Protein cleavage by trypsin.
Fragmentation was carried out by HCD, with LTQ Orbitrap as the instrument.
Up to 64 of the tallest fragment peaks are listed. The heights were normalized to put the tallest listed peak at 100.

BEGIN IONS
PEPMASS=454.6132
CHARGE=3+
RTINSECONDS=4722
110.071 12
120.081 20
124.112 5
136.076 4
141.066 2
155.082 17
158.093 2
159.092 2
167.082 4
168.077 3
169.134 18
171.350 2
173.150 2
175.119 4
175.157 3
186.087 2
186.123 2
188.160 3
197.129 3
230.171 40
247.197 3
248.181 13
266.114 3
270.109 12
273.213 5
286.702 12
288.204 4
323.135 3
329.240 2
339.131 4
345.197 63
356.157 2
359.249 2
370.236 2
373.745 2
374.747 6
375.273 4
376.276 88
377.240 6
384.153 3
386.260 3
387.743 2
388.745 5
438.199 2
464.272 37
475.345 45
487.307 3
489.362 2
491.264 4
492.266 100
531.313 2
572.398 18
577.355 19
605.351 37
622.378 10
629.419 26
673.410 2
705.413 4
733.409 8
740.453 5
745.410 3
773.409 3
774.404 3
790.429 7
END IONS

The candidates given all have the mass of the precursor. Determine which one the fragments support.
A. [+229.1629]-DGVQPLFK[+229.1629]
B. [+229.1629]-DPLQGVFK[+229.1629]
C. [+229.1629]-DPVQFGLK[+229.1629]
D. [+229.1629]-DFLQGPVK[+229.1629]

Which one? D, [+229.1629]-DFLQGPVK[+229.1629].

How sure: 0.99
Assignments:
120.08  Imm-F
155.08  internal GP
158.09  internal QG-CO
169.13  internal PV-CO
186.09  internal QG
197.13  internal PV
230.17  cleaved tag
286.70  y3^2
345.20  b1
359.25  y1-NH3
376.28  y1
464.27  a2
475.35  y2
492.27  b2
572.40  y3
577.36  a3
605.35  b3
629.42  y4
705.41  a4
733.41  b4
740.45  y5-NH3
773.41  b5-NH3
790.43  b5